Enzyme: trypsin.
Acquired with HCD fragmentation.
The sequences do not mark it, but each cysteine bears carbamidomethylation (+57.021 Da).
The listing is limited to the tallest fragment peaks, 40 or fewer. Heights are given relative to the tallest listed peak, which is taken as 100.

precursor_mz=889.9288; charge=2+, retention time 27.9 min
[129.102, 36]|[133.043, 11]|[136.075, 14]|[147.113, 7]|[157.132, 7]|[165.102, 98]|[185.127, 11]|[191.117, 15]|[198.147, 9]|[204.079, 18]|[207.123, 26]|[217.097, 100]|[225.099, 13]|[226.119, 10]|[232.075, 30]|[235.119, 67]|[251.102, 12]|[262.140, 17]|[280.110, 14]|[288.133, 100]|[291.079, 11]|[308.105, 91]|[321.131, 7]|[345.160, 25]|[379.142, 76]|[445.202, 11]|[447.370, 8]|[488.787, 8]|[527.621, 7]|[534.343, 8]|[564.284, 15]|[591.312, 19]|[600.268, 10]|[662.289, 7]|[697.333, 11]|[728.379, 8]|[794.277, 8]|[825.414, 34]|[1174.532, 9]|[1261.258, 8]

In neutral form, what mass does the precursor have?
It comes to 1777.843 Da, via (m/z − 1.00728) × 2.

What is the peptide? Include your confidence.
FCALIDYAPHSNKDK (confident)

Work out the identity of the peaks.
[(129.102, "y1-H2O"), (133.043, "Imm-C(cam)"), (136.075, "Imm-Y"), (147.113, "y1"), (262.140, "y2"), (280.110, "a2"), (308.105, "b2"), (345.160, "internal-CAL"), (379.142, "b3"), (445.202, "internal-SNKD"), (564.284, "internal-PHSNK"), (591.312, "y5"), (728.379, "y6"), (825.414, "y7"), (1174.532, "y10")]

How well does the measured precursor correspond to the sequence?
Since the calculated m/z is 889.9302, the error works out to -1.5 ppm.

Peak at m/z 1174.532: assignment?
mz=1174.532; ion=y10; description=the last 10 residues (DYAPHSNKDK), charge 1+

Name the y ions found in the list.
y1, y2, y5, y6, y7 and y10.

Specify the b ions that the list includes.
b2 and b3.